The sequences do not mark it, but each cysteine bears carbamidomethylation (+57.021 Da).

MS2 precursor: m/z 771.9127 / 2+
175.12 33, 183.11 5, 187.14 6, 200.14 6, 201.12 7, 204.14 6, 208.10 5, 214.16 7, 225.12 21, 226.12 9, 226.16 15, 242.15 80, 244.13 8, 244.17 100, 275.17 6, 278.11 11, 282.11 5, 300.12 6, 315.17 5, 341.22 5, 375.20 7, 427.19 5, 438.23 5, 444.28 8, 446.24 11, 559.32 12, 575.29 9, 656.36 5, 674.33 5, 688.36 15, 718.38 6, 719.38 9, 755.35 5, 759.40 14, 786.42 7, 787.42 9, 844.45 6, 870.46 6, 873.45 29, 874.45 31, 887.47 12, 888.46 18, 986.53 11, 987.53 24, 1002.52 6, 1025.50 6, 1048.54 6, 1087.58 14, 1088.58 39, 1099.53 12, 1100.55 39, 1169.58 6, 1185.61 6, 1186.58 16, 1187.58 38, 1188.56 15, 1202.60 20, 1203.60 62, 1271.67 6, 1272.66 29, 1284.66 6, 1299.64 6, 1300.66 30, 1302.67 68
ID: LQVDTLNAELAAER
Assignment confidence: secure
Modifications: none
Molecular formula: C65H111N19O24
Theoretical neutral mass: 1541.8049 Da
Explained intensity: 31%
Cleavages seen: 11 of 13
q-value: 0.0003
Organism: Homo sapiens
Measured neutral mass: 1541.811 Da
Fragment annotation: 175.12 -> y1 | 214.16 -> a2 | 225.12 -> b2-NH3 | 242.15 -> b2 | 341.22 -> b3 | 375.20 -> y3 | 438.23 -> b4-H2O | 446.24 -> y4 | 559.32 -> y5 | 688.36 -> y6 | 759.40 -> y7 | 873.45 -> y8 | 874.45 -> y8 isotope | 986.53 -> y9 | 1087.58 -> y10 | 1202.60 -> y11 | 1284.66 -> y12-NH3

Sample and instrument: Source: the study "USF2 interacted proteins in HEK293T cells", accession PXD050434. The analysed material came from Homo sapiens. Sample conditions: strain: HEK293T; material: cells; genotype: overexpression of GFP-USF2; treatment: GFP-Trap pull-down (bait GFP-USF2); extract: GFP-Trap eluate. For digestion, trypsin was used. Spectra were acquired by HCD fragmentation; the instrument was Orbitrap Exploris 240.